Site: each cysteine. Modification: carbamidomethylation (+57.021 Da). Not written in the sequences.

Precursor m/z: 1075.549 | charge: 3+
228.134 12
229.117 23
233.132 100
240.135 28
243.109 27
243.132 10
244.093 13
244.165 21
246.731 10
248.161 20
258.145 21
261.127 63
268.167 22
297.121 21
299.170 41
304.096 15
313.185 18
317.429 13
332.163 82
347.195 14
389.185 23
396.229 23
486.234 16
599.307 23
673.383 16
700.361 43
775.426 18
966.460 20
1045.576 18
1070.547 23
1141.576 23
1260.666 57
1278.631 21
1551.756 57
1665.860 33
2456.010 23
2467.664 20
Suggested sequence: M(ox)IAQYAIGGQEGLLVLGTDHAAEAVTGFFTK
Estimated confidence: fairly high
Also possible: none found
Monoisotopic mass: 3223.6224 Da
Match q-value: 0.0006
What each peak is:
ion	m/z
int IGG	228.134
a2	233.132
int VTG-H2O	240.135
int GGQ	243.109
y2	248.161
int VTG	258.145
b2	261.127
b3-CH4SO	268.167
int AIGG	299.170
int IAQ	313.185
b3	332.163
y5	599.307
y6	700.361
y10	1070.547
y11	1141.576
y12	1278.631
y15	1551.756

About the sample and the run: Recorded for this sample: organism: Bacillus sp. Protease for the digest: trypsin.